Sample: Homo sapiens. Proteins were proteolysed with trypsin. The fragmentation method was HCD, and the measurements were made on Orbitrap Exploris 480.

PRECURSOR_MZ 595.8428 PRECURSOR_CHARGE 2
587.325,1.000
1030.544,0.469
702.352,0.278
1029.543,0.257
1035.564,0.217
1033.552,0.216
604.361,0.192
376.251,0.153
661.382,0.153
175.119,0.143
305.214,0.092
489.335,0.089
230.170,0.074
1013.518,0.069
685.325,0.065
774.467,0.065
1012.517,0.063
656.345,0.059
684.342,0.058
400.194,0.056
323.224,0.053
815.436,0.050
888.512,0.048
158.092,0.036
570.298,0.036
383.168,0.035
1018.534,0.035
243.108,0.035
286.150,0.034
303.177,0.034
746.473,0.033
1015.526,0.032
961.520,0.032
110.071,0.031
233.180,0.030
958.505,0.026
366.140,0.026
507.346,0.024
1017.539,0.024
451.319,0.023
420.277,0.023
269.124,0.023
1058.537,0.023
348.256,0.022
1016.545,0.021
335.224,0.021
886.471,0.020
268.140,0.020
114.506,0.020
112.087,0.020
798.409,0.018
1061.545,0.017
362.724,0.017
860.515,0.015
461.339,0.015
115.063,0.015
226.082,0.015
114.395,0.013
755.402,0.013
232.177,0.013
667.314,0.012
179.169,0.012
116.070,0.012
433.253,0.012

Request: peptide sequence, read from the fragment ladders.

The precursor m/z of 595.8428 at charge 2+ translates to a neutral mass of 1189.671 Da.

The y ladder begins at 19.018 (water plus a proton) and is read from the C-terminus:
y1 175.119: +156.101 = R
y2 303.177: +128.058 = Q
y 587.325: +284.148 = a gap (could be Q + R, in either order)
y 702.352: +115.027 = D
y 815.436: +113.084 = L/I
Remaining mass between the last y ion and MH+: 375.24 = A with the terminal +304.21

b series, N-terminal residue first, counted from a proton (1.007):
b1 376.251: +375.244 = A with the terminal +304.21
b2 489.335: +113.084 = L/I
b3 604.361: +115.026 = D
b4 661.382: +57.021 = G
b5 774.467: +113.085 = L/I
b6 888.512: +114.045 = N
Last b -> MH+ - H2O (whole peptide): 284.16 = a gap (could be Q + R, in either order)

It matches [+304.2071]-AIDGINQR, which is 1189.674 Da by calculation. Caveat: nothing in these steps tells L from I.

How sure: 99%
Fragment assignments: 587.325 y5, 702.352 y6, 604.361 b3, 376.251 b1, 661.382 b4, 175.119 y1, 305.214 cleaved tag, 489.335 b2, 685.325 y6-NH3, 774.467 b5, 684.342 y6-H2O, 400.194 y3-NH3, 815.436 y7, 888.512 b6, 158.092 y1-NH3, 570.298 y5-NH3, 243.108 int(NQ), 286.150 y2-NH3, 303.177 y2, 746.473 a5, 348.256 a1, 112.087 Imm-R-NH3, 798.409 y7-NH3, 860.515 a6, 461.339 a2